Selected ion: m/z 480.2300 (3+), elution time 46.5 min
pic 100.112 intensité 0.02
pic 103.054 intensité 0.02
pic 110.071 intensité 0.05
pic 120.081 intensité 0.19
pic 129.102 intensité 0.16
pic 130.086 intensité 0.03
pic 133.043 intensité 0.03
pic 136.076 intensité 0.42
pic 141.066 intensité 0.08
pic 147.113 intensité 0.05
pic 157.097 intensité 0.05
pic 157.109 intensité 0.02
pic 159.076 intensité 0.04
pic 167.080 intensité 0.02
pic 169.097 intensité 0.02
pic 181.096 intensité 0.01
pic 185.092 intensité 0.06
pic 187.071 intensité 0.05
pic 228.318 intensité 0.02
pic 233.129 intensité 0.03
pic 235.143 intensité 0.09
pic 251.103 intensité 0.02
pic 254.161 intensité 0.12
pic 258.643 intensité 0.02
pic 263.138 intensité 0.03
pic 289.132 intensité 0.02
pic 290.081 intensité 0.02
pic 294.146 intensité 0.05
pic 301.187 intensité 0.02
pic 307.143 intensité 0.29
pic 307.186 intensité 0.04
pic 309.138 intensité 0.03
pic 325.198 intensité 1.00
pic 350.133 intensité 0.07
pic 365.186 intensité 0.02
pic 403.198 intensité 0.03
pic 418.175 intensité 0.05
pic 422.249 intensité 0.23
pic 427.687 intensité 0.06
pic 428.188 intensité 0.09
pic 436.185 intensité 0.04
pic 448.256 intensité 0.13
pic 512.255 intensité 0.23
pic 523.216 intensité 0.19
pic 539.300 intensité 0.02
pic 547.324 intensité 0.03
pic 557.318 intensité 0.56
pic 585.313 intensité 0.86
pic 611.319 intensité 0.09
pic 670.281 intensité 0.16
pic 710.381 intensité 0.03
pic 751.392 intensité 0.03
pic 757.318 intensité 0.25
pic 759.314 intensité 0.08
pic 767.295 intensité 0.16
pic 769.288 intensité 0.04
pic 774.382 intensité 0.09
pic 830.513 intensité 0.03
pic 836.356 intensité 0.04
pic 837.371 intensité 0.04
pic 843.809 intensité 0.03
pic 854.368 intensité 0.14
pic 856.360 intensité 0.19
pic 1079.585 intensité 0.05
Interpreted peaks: 325.198 = b3+, 585.313 = b5+, 557.318 = a5+, 136.076 = immonium Y, 307.143 = y2+, 757.318 = y6+, 422.249 = b4+, 523.216 = y4+, 120.081 = immonium F, 129.102 = y1-H2O+, 670.281 = y5+, 854.368 = y7+, 254.161 = b2+, 185.092 = PS internal, 427.687 = y7++, 147.113 = y1+, 418.175 = y3-H2O+, 157.097 = PS-CO internal, 307.186 = b3-H2O+, 436.185 = y3+, 836.356 = y7-H2O+, 751.392 = b7-H2O+, 133.043 = immonium C(cam), 130.086 = y1-NH3+, 167.080 = PS-H2O internal, 289.132 = y2-H2O+, 290.081 = EC[Carbamidomethyl] internal, 169.097 = PA internal
Candidate: RPAPYPSFSEC[Carbamidomethyl]K [99%]
Modifications: carbamidomethylation on C11
Mass error: -2.0 ppm

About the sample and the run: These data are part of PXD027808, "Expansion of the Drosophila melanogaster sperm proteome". The sample analysed here came from Drosophila melanogaster. Sample conditions: strain: w1118; material: sperm from seminal vesicles; time: 7 days old; medium: cornmeal medium. Digestion protease: trypsin. Mass spectrometer: Q Exactive.